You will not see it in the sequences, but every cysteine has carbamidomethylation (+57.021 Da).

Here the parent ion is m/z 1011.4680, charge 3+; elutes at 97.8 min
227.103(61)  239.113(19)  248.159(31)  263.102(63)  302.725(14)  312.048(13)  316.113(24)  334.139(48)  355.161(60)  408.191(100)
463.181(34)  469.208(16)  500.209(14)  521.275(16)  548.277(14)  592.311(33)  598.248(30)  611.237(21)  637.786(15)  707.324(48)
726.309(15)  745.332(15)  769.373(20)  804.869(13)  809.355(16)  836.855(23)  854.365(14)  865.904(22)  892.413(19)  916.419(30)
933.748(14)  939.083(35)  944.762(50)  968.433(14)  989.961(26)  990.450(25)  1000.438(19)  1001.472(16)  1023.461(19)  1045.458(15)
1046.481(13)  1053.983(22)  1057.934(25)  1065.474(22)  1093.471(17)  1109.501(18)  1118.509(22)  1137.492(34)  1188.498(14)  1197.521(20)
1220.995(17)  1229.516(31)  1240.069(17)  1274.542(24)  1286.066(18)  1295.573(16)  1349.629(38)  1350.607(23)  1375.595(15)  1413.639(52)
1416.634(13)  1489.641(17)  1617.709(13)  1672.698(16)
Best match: SIPEQNEQQFTLQNTHNMNADAICTK
Certainty: confident
Modified residues: only the fixed ones; Molecular formula: C125H198N38O46S2; Calculated monoisotopic mass: 3031.3764 Da; Error: +1.9 ppm; Cleavages seen: 16 of 25; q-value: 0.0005; Protein match: AP complex subunit beta (apb-1, Q9N4F3); Protein positions: 861-886; Taxon: Caenorhabditis elegans; Precursor neutral mass: 3031.382 Da; Residues whose order the peaks leave open: S1-I2, P3-Q8, N19-D21, T25-K26
Fragment assignments:
248.159 y2
355.161 PEQ internal
408.191 y3
500.209 QNEQ internal
521.275 y4
592.311 y5
598.248 PEQNE internal
637.786 y11^2
745.332 y13^2
809.355 y14^2
865.904 y15^2
892.413 y8
916.419 y16^2
944.762 y24^3
989.961 y17^2
1023.461 y9
1045.458 y18-NH3^2
1053.983 y18^2
1109.501 y19-NH3^2
1137.492 y10
1274.542 y11
1375.595 y12
1416.634 y24^2
1489.641 y13
1617.709 y14

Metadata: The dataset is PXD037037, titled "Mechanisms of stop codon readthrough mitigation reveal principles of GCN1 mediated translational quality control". Species in the dataset: Caenorhabditis elegans and Homo sapiens. The peptides come from proteins digested with trypsin. Acquisition: HCD on Q Exactive HF.